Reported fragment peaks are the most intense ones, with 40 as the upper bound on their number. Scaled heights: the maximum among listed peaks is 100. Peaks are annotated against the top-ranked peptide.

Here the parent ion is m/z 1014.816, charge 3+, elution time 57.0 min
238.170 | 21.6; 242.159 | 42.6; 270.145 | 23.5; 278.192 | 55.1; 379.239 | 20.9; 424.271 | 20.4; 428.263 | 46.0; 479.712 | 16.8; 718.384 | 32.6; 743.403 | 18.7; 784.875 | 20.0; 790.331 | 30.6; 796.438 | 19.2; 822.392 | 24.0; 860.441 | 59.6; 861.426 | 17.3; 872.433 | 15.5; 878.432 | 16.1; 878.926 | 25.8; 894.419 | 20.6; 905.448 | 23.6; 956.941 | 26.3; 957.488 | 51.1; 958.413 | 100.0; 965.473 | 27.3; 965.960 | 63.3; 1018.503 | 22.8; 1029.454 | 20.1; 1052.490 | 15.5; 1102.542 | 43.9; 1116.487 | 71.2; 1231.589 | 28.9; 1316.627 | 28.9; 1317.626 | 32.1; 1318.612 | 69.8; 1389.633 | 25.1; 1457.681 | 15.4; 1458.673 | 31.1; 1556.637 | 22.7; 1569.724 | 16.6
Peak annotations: 379.239 is y3, 479.712 is y8 2+, 718.384 is b6, 784.875 is b15 2+, 790.331 is y6, 860.441 is y8-H3PO4, 894.419 is y8-CH4SO, 905.448 is b18-H2O 2+, 958.413 is y8, 965.960 is y19-H3PO4 2+, 1018.503 is y10-H3PO4, 1029.454 is y9, 1052.490 is y10-CH4SO, 1116.487 is y10, 1316.627 is y12, 1317.626 is y12 M+1
Proposed peptide: ISR[Label:13C(6)]EPEPAAGPQAEESATVSAPAPM[Oxidation]S[Phospho]PTR[Label:13C(6)], probability 90%
Elemental formula: C111[13C]12H201N36O49PS; Monoisotopic mass: 3041.4204 Da; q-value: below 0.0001; Taxon: Homo sapiens; Residues whose order the peaks leave open: I1-E6, P7-E15, S16-A17, T18-V19, P22-A23, P24-S26, P27-R29

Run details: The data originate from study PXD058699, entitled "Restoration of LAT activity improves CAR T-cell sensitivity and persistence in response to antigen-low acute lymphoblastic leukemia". Sample origin: Homo sapiens. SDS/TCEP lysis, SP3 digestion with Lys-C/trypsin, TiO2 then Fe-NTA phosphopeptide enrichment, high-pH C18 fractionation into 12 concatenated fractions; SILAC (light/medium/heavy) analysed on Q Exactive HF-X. Conditions of this sample: strain: Jurkat (CD22BBz CAR clone) co-incubated with NALM6; material: cells; time: 15 min co-incubation; extract: phosphopeptides (TiO2 and Fe-NTA enrichment); fraction: high pH fraction 5. Digested with trypsin. Acquired on Q Exactive HF-X with HCD.